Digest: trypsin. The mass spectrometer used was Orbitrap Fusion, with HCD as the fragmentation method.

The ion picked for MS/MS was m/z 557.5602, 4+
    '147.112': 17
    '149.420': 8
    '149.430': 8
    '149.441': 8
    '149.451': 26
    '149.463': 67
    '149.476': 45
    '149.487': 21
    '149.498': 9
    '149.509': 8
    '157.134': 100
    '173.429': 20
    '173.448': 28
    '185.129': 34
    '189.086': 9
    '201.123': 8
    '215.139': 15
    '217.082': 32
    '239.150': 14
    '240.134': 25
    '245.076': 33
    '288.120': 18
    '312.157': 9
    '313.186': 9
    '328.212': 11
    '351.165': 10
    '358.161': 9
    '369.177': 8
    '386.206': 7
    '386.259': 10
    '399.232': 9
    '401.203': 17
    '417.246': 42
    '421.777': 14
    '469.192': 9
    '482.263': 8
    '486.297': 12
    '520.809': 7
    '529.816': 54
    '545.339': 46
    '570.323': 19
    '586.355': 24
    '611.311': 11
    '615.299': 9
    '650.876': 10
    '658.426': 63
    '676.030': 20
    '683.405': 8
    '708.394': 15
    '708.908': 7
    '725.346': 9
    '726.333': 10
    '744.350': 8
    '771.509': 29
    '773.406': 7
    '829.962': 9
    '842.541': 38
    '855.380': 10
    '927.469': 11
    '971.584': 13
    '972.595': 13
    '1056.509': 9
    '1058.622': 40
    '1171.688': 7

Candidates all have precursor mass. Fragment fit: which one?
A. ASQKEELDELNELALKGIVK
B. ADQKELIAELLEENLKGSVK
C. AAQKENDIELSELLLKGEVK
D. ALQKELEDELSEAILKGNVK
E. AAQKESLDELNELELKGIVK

Answer: D, ALQKELEDELSEAILKGNVK. Count of matched b and y ions: 1 for A, 2 for B, 2 for C, 22 for D and 3 for E.

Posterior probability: 99%
Assigned peaks: 147.112: y(1); 417.246: y(4); 545.339: y(5); 658.426: y(6); 771.509: y(7); 386.259: y(7)++; 842.541: y(8); 421.777: y(8)++; 971.584: y(9); 486.297: y(9)++; 1058.622: y(10); 529.816: y(10)++; 1171.688: y(11); 586.355: y(11)++; 650.876: y(12)++; 708.394: y(13)++; 185.129: b(2); 313.186: b(3); 570.323: b(5); 683.405: b(6); 927.469: b(8); 1056.509: b(9); 399.232: y(4)-H2O; 520.809: y(10)-H2O++; 157.134: a(2); 189.086: int SE-CO; 201.123: int LS; 217.082: int SE; 245.076: int ED; 288.120: int SEA; 358.161: int LED; 386.206: int QKE; 401.203: int LSEA; 972.595: y(9) isotope